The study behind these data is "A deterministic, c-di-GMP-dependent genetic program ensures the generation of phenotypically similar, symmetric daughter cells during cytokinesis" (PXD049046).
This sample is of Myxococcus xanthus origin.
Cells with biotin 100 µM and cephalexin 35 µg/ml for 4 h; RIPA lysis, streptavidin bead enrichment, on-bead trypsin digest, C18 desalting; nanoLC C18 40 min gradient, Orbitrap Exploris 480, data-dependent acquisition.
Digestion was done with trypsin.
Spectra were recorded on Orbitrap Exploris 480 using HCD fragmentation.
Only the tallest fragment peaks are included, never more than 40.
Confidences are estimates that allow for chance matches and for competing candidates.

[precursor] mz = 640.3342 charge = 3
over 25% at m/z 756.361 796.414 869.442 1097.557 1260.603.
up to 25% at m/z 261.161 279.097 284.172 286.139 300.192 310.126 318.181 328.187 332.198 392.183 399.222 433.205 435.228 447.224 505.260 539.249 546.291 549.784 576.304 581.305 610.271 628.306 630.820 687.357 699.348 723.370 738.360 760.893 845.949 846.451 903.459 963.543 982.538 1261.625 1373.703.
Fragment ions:
284.172  y2
628.306  y5
699.348  y6
756.361  y7
869.442  y8
435.228  y8^2+
982.538  y9
1097.557  y10
1260.603  y11
630.820  y11^2+
1373.703  y12
687.357  y12^2+
760.893  y13^2+
796.414  y14^2+
845.949  y15^2+
903.459  y16^2+
328.187  b3
399.222  b4
546.291  b5
738.360  y7-18
300.192  a3
261.161  FL internal
279.097  YD internal
286.139  DVA internal
318.181  VAF internal
332.198  AFL internal
392.183  LYD internal
539.249  FLYD internal
846.451  y15^2+ iso1
Peptide matches:
  LDVAFLYDLLGASQEHK (prob. 99%)
Chemical formula: C88H135N21O27
Calculated mass: 1917.9836 Da
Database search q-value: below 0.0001